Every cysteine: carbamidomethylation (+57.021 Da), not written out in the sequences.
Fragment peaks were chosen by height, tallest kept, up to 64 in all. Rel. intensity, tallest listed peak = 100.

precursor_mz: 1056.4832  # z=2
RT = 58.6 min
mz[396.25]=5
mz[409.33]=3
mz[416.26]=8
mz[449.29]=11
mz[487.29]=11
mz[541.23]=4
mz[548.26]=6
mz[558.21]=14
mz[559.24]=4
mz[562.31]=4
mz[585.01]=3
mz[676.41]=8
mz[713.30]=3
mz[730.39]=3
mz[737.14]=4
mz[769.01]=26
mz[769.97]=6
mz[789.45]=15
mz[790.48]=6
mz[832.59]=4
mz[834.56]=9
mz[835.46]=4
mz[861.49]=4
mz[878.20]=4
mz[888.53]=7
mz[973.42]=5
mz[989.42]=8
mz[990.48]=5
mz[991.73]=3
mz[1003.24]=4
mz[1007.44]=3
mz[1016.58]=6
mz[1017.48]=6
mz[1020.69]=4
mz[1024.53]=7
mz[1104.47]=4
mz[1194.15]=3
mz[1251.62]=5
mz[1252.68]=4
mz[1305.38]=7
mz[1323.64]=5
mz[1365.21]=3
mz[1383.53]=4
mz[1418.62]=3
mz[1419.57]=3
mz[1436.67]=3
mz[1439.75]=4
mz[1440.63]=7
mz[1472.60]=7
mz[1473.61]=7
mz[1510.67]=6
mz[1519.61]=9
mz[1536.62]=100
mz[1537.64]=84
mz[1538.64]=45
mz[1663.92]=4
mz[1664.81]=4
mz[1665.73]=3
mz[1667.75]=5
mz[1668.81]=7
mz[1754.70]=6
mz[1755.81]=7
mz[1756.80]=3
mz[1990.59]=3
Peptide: SGAAASMPGMM[Oxidation]DTVLNLGMNK - 0.98
Modified residues: oxidation on M11
Formula: C85H146N24O30S4
Calculated mass: 2110.9520 Da
Precursor mass error: -0.1 ppm
Backbone bonds with an ion: 13 of 20
Source protein: pyruvate, phosphate dikinase (TCDM_00696, V5BBD4)
Location: 98-118
Taxon: Trypanosoma cruzi
Neutral mass: 2110.952 Da
Assignments:
y4	449.29
a7	548.26
b7-H2O	558.21
b7-H2O isotope	559.24
y5	562.31
y6	676.41
b9	730.39
y14^2+	769.01
y7	789.45
y7 isotope	790.48
y15^2+	834.56
b10	861.49
y16^2+	878.20
y8	888.53
y9	989.42
y10	1104.47
y11	1251.62
y11 isotope	1252.68
b14	1323.64
b15-H2O	1418.62
b15	1436.67
y13	1439.75
y14-NH3	1519.61
y14	1536.62
y14 isotope	1537.64
b17	1663.92
b17 isotope	1664.81
y15	1667.75
y15 isotope	1668.81
y16	1754.70
y16 isotope	1755.81

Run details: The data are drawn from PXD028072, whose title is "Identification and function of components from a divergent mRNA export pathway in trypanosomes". Taxonomy: Trypanosoma cruzi Dm28c. Peptides were produced with trypsin as the protease. The instrument used was LTQ Orbitrap XL ETD. Expect fragment mass errors of up to 0.5 m/z.